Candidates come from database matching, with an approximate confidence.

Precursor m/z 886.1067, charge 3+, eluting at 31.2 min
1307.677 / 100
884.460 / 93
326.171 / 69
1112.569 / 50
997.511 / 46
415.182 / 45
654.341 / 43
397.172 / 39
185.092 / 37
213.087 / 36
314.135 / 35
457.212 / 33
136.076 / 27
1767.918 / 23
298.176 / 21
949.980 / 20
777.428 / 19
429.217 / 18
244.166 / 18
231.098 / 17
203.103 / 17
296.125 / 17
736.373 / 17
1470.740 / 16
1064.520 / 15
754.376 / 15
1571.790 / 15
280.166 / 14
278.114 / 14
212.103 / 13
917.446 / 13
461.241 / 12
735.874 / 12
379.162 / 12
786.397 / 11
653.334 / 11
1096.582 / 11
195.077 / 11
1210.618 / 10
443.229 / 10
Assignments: Imm-Y (136.076), a2 (203.103), int(PN) (212.103), b2-H2O (213.087), b2 (231.098), y2 (244.166), int(GYG) (278.114), int(PVT-H2O) (280.166), int(PVT) (298.176), b3-H2O (314.135), int(PDL) (326.171), b4-H2O (415.182), int(MPVT) (429.217), int(PDLM) (457.212), int(PVTY) (461.241), int(PDLMPV) (653.334), y12(2+) (654.341), y13(2+) (735.874), y13(2+) iso1 (736.373), y7 (777.428), y14(2+) (786.397), y16(2+) (884.460), y17(2+) (949.980), y9 (997.511), y10 (1096.582), y20(2+) (1112.569), y11 (1210.618), y12 (1307.677), y13 (1470.740), y14 (1571.790), y16 (1767.918)
Possible peptides:
#1 ETTTPDLMPVTYPNVGYGYANKPK: 99%
Calculated monoisotopic mass: 2655.2891 Da
Bonds covered: 12 of 23
Protein match: Amidohydrolase (Celly_0272, F0RH69)
Precursor neutral mass: 2655.298 Da
Residues the ladder does not order: E1-T2, P5-L7, P9-V10, G16-Y17, G18-K22, P23-K24

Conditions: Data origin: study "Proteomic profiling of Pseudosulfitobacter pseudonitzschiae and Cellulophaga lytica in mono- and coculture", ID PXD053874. Species in the dataset: Cellulophaga lytica and Pseudosulfitobacter pseudonitzschiae. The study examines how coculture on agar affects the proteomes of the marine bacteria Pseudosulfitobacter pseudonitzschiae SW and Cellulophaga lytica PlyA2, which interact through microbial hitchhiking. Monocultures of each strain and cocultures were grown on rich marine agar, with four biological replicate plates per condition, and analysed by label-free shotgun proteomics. Sample details: material: cells from agar colonies; medium: RMAR agar (1.2% agar). Digest: trypsin. Fragmentation was carried out by HCD, with Orbitrap Exploris 480 as the instrument.